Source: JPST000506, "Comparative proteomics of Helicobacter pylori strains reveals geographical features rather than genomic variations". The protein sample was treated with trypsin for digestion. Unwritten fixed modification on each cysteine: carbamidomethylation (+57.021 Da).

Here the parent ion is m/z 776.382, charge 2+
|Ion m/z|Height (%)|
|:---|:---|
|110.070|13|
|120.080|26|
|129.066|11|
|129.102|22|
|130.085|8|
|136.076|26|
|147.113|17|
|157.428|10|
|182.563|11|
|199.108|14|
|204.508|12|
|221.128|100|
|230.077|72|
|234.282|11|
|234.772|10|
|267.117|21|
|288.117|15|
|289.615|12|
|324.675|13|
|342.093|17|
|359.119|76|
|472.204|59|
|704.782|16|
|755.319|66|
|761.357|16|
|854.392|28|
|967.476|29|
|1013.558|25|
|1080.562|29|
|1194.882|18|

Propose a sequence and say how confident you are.
1. DNELILVSYENDK [0.99]

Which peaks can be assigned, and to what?
147.113: y1
755.319: y6
854.392: y7
967.476: y8
1080.562: y9
230.077: b2
359.119: b3
472.204: b4
129.102: y1-H2O
130.085: y1-NH3
342.093: b3-NH3
136.076: immonium Y

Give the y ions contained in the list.
y1, y6, y7, y8 and y9.

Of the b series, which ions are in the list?
b2, b3 and b4.

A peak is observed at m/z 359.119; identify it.
At m/z 359.119 the ion is b3, which denotes the first 3 residues (DNE), charge 1+.

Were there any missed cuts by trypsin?
None.